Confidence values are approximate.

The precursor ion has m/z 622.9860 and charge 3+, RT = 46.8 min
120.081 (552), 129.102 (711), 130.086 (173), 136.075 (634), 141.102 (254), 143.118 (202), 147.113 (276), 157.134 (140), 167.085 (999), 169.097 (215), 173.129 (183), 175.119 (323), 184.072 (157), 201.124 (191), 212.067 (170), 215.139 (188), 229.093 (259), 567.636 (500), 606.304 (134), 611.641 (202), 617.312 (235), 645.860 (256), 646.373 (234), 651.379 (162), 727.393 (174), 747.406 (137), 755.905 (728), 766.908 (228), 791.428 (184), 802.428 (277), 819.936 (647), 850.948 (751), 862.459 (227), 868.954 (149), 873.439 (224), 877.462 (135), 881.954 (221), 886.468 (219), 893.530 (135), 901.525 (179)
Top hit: NNGAGYFLEHLAFKGTK [0.99]
Mods: none
Molecular formula: C86H127N23O24
Calculated monoisotopic mass: 1865.9424 Da
Precursor mass error: -3.4 ppm
Explained intensity: 45%
Backbone bonds with an ion: 8 of 16
Source protein: Cytochrome b-c1 complex subunit 1, mitochondrial (UQCRC1, P31930)
Position in protein: 86-102
Precursor neutral mass: 1865.936 Da
Order not shown by the fragments: F7-E9, H10-L11, A12-T16
Fragment matches:
120.081  imm(F)
129.102  y(1)-H2O
130.086  y(1)-NH3
136.075  imm(Y)
147.113  y(1)
212.067  b(2)-NH3
229.093  b(2)
617.312  precursor-NH3+++
645.860  y(11)++
651.379  y(6)
727.393  y(12)++
755.905  y(13)++
791.428  y(14)++
819.936  y(15)++
901.525  y(8)

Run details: The material is from Homo sapiens. Protease used: trypsin. Fragmentation was carried out by HCD, with Orbitrap Fusion Lumos as the instrument.